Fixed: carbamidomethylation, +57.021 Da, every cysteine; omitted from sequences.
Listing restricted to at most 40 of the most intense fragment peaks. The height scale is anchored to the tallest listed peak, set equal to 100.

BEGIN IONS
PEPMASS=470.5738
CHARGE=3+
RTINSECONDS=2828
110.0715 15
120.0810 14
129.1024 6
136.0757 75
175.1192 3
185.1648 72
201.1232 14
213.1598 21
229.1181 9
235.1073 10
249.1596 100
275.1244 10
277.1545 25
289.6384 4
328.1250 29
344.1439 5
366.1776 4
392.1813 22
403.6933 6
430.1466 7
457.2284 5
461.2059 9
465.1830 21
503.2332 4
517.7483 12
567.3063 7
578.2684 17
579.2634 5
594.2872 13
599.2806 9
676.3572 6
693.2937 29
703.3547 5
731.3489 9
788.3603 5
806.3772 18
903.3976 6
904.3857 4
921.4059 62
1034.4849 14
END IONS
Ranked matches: {"VLYIDIDIHHGD": 0.99}
Bond coverage: 8 of 11
Precursor neutral mass: 1408.700 Da
Residues the ladder does not order: V1-L2, H10-D12
Marked peaks: 110.0715 is Imm-H; 136.0757 is Imm-Y; 185.1648 is a2; 201.1232 is int. ID-CO; 213.1598 is b2; 229.1181 is int. ID; 249.1596 is int. LY-CO; 275.1244 is int. HH; 277.1545 is int. LY; 289.6384 is y5(2+); 328.1250 is y3; 344.1439 is int. DID; 366.1776 is int. DIH; 392.1813 is int. YID; 403.6933 is y7(2+); 457.2284 is int. IDID; 461.2059 is y8(2+); 465.1830 is y4; 503.2332 is int. DIHH; 517.7483 is y9(2+); 578.2684 is y5; 599.2806 is y10(2+); 693.2937 is y6; 806.3772 is y7; 903.3976 is y8-H2O; 921.4059 is y8; 1034.4849 is y9

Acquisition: Material from Homo sapiens was analysed. Fragmented using HCD.